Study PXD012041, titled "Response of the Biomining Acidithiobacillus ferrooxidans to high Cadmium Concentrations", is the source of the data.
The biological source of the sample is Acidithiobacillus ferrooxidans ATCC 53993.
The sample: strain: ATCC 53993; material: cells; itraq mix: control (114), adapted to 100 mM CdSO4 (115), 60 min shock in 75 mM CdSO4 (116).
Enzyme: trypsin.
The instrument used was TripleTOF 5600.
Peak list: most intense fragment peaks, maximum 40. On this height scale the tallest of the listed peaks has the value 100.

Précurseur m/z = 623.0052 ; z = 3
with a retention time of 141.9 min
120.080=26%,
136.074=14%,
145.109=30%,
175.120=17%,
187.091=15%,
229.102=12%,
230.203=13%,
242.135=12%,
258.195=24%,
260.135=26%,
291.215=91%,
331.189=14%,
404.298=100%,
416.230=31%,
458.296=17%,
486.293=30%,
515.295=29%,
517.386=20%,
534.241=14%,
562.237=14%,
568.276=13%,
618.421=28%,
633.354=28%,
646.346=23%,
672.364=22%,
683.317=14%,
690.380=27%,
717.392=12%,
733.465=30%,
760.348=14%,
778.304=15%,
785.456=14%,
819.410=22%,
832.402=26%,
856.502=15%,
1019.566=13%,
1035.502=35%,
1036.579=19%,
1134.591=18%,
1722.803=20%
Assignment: [iTRAQ4plex]-LPMFGETDVDTILK[iTRAQ4plex]
How sure: 99%
Alternatives: n/a
Mods: an iTRAQ 4-plex tag on the N-terminus and an iTRAQ 4-plex tag on K14
Calculated monoisotopic mass: 1866.0052 Da
Explained intensity: 59%
Bonds covered: 11 of 13
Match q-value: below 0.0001
Protein: Ribulose bisphosphate carboxylase small subunit 2 (cbbS2, Q07088)
Stretches of unproven order: P2-M3, T7-D8
Annotated peaks: 404.298 y2, 291.215 y1, 1035.502 b8, 733.465 y5, 145.109 cleaved tag, 486.293 b3, 633.354 b4, 618.421 y4, 690.380 b5, 120.080 F immonium, 258.195 b1, 672.364 b5-18, 819.410 b6, 517.386 y3, 458.296 a3, 562.237 int(PMFGE), 230.203 a1, 229.102 int(PM)